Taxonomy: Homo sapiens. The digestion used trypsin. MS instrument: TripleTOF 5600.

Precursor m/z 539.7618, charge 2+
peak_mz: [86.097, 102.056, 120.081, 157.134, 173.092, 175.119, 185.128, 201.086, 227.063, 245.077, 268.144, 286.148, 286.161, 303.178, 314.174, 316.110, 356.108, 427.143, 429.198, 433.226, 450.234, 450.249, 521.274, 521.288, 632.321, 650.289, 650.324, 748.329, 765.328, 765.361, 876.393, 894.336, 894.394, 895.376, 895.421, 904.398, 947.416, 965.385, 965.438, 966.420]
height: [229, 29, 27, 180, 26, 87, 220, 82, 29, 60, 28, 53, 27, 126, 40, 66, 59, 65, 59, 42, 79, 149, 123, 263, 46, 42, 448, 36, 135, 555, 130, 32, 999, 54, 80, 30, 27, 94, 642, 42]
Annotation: 175.119 y1 | 303.178 y2 | 450.249 y3 | 521.288 y4 | 650.324 y5 | 765.361 y6 | 894.394 y7 | 965.438 y8 | 185.128 b2 | 314.174 b3 | 429.198 b4 | 904.398 b8 | 286.148 y2-17 | 433.226 y3-17 | 632.321 y5-18 | 748.329 y6-17 | 876.393 y7-18 | 947.416 y8-18 | 157.134 a2 | 173.092 AE-28 internal | 201.086 AE internal | 245.077 ED internal | 86.097 immonium L/I | 102.056 immonium E | 120.081 immonium F
Suggested sequence: LAEDEAFQR
Probability correct: 99%
Mods: none | Matched intensity: 83% | Bonds covered: 8 of 8 | Source protein: Plectin (PLEC, Q15149) | Residues: 2006-2014 | Neutral mass: 1077.509 Da | Stretches of unproven order: none